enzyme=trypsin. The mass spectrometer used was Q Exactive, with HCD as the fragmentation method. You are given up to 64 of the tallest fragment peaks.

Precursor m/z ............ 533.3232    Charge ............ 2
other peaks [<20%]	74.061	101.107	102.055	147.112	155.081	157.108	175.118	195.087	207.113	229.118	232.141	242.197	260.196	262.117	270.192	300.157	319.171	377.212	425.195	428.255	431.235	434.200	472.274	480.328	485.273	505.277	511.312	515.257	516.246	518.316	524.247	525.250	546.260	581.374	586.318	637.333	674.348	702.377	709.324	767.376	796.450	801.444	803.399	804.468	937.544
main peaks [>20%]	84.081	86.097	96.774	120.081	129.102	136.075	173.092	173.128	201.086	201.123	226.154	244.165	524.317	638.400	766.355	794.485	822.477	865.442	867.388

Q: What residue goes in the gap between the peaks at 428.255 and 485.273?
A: Observed difference: 57.018. Matching residue: glycine (G). Residue mass: 57.021.

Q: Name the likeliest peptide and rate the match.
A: RIPLTGPSPK
Confidence: confident
Other contenders: none

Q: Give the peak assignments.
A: 74.06: immonium T; 84.08: immonium K-NH3; 86.10: immonium L/I; 101.11: immonium K; 129.10: y1-H2O; 147.11: y1; 226.15: y2-H2O; 242.20: a2; 244.17: y2; 270.19: b2; 428.26: y4; 480.33: b4; 485.27: y5; 524.32: precursor-H2O++; 581.37: b5; 586.32: y6; 638.40: b6; 794.49: a8; 796.45: y8; 804.47: b8-H2O; 822.48: b8

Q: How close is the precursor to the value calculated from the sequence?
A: Theoretical m/z = 533.3244, thus error = -2.2 ppm.

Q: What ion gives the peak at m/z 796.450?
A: The peak at m/z 796.450 belongs to y8, i.e. the last 8 residues (PLTGPSPK), charge 1+.

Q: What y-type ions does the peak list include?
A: y1, y2, y4, y5, y6 and y8.

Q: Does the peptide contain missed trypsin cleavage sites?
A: 1, namely after R1.